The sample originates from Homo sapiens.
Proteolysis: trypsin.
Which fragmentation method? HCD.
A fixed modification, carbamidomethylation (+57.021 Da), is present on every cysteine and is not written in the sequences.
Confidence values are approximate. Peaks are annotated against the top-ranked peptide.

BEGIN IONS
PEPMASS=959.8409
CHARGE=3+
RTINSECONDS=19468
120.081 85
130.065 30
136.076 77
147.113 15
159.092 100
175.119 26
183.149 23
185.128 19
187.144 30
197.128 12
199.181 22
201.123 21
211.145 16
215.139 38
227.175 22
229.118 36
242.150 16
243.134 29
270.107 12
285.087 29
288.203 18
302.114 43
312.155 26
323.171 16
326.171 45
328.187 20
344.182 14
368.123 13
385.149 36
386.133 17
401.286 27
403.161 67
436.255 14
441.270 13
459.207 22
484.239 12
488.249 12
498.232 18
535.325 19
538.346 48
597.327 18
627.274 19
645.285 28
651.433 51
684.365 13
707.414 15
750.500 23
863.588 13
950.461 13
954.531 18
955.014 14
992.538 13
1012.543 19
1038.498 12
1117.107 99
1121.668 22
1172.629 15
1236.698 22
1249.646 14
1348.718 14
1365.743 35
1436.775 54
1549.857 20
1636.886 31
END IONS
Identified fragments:
y(1) +R 175.119
y(2) +L 288.203
y(3) +L 401.286
y(4) +H 538.346
y(5) +L 651.433
y(6) +V 750.500
y(7) +L 863.588
y(9) +EE 1121.668
y(10) +D 1236.698
y(11) +E 1365.743
y(12) +A 1436.775
y(13) +L 1549.857
y(14) +S 1636.886
y(17)^2 +TGL 954.531
y(20)^2 +PLD 1117.107
b(2) +WD 302.114
b(3) +T 403.161
b(5) +LE 645.285
y(11)-17 1348.718
y(21)-18^2 1172.629
b(3)-18 385.149
b(4)-18 498.232
b(5)-18 627.274
int. PL-28 183.149
int. LA 185.128
int. TL-28 187.144
int. TL-18 197.128
int. LL-28 199.181
int. LS 201.123
int. PL 211.145
int. TL 215.139
int. LL 227.175
int. LD 229.118
int. LE 243.134
int. PLD 326.171
int. TLE 344.182
int. DTLE 459.207
int. PLDTG 484.239
int. PLDTGL 597.327
W immonium 159.092
Interpretation: WDTLEPLDTGLSLAEDEELVLHLLR - 99%
Chemical formula: C129H205N31O43 | Calculated mass: 2876.4808 Da | Error: +7.0 ppm | Share of listed intensity explained: 70% | Protein match: Probable ATP-dependent RNA helicase DDX10 (DDX10, Q13206) | Location: 848-872 | Protein's organism: Homo sapiens | Neutral mass: 2876.501 Da | Residues the ladder does not order: W1-D2, L4-E5, P6-D8, T9-L11